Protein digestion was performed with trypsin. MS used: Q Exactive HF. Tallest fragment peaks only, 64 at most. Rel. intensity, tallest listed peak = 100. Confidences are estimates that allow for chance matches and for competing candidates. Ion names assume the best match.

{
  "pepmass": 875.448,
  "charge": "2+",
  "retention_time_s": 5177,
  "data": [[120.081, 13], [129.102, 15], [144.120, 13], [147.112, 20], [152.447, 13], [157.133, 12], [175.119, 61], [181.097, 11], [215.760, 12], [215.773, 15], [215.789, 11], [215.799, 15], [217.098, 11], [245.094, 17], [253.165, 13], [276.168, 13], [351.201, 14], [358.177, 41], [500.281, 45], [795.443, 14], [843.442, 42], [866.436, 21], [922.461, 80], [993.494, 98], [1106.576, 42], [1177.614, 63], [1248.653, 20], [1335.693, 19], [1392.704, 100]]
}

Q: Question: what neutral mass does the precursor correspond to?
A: 1748.881 Da = 2 × (m/z − 1.00728).

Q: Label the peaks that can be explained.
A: y1 +R = 175.119, y4 +PID = 500.281, y8 = 922.461, y9 +A = 993.494, y10 +L = 1106.576, y11 +A = 1177.614, y12 +A = 1248.653, y13 +S = 1335.693, y14 +G = 1392.704, b2 +M(ox)P = 245.094, b3 +L = 358.177, b2-64 = 181.097, b4-64 = 351.201, a2 = 217.098, p-64(2+) = 843.442, p-18(2+) = 866.436

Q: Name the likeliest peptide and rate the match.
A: M(ox)PLGSAALAGTTYPIDR
Certainty: 0.99

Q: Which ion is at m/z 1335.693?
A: mz=1335.693; ion=y13; description=the last 13 residues (SAALAGTTYPIDR), charge 1+